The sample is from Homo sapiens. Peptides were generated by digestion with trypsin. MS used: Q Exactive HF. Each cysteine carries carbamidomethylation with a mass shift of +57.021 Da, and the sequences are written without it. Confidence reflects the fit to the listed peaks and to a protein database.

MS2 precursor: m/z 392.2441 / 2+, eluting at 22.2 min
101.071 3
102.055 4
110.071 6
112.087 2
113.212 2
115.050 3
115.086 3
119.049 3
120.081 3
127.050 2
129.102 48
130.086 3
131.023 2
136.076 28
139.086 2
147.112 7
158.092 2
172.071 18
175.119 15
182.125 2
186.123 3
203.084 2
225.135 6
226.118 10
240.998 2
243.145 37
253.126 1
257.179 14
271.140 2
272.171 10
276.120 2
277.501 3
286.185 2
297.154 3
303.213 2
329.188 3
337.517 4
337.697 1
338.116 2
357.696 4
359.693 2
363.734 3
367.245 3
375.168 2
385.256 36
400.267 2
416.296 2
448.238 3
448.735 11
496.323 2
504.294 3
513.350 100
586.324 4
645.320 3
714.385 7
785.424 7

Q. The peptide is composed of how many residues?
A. The peptide has 8 residues.

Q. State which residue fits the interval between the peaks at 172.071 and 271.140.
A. Subtraction gives 99.069, which matches the residue mass of valine (V) (99.068).

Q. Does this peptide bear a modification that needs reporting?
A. No, nothing to report.

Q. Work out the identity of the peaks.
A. immonium R-NH3 112.087, b2 115.050, y1-H2O 129.102, y1-NH3 130.086, y1 147.112, b3 172.071, a4 243.145, b4-H2O 253.126, y4 2+ 257.179, b4 271.140, y2-NH3 286.185, y2 303.213, y7 2+ 363.734, internal PLR 367.245, y3 416.296, y4-NH3 496.323, y4 513.350

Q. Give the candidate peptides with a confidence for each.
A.
- GGGVPLRK (near certain)

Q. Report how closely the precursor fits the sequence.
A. That is an error of -3.3 ppm, since the calculated m/z is 392.2454.

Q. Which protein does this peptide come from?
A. [Pyruvate dehydrogenase (acetyl-transferring)] kinase isozyme 1, mitochondrial (PDK1, Q15118), residues 320 to 327; number of other genes with the same peptide: 2.